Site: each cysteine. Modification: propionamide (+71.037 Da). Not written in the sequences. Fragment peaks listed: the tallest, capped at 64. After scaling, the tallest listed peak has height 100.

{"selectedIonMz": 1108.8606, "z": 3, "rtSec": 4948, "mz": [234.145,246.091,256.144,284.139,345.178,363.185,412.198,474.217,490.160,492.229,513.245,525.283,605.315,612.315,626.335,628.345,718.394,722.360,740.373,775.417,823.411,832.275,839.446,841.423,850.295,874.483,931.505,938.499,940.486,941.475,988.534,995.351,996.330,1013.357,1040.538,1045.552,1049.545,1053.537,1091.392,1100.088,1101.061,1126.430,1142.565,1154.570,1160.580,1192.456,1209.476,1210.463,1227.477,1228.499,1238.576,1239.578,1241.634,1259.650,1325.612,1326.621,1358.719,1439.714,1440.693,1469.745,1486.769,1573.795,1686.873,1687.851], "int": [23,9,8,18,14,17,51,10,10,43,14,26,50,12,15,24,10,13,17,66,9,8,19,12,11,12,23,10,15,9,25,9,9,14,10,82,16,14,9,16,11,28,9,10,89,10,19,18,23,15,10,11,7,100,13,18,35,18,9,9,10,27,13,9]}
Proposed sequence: MNEDTGSDYITPWQLSQVVDGGGVGIIEESK
Estimated confidence: 0.99
Alternatives: nothing close
Modified residues: none
Calculated mass: 3323.5504 Da
Error: +2.9 ppm
Intensity explained: 78%
Bonds covered: 22 of 30
Fragment annotation:
| m/z | ion |
|---|---|
| 234.145 | y2 |
| 363.185 | y3 |
| 492.229 | y4 |
| 605.315 | y5 |
| 718.394 | y6 |
| 775.417 | y7 |
| 874.483 | y8 |
| 931.505 | y9 |
| 988.534 | y10 |
| 1045.552 | y11 |
| 1160.580 | y12 |
| 1259.650 | y13 |
| 1358.719 | y14 |
| 1486.769 | y15 |
| 1573.795 | y16 |
| 1686.873 | y17 |
| 1049.545 | y20++ |
| 1100.088 | y21++ |
| 246.091 | b2 |
| 490.160 | b4 |
| 850.295 | b8 |
| 1013.357 | b9 |
| 1126.430 | b10 |
| 1227.477 | b11 |
| 345.178 | y3-H2O |
| 474.217 | y4-H2O |
| 1142.565 | y12-H2O |
| 1241.634 | y13-H2O |
| 1469.745 | y15-NH3 |
| 1040.538 | y20-H2O++ |
| 832.275 | b8-H2O |
| 995.351 | b9-H2O |
| 996.330 | b9-NH3 |
| 1209.476 | b11-H2O |
| 1210.463 | b11-NH3 |
| 256.144 | int. PW-CO |
| 284.139 | int. PW |
| 412.198 | int. PWQ |
| 513.245 | int. TPWQ |
| 525.283 | int. PWQL |
| 612.315 | int. PWQLS |
| 740.373 | int. PWQLSQ |

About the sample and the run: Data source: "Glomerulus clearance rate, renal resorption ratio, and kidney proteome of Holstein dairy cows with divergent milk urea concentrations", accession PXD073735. Sample organism: Bos taurus. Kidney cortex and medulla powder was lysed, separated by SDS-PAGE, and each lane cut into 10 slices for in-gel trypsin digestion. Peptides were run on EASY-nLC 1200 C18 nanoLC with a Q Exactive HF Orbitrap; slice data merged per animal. Experimental condition: strain: German Holstein; material: kidney cortex and medulla; medium: total mixed ration, 15% crude protein. Cleaved with trypsin. The peptides were measured on Q Exactive HF.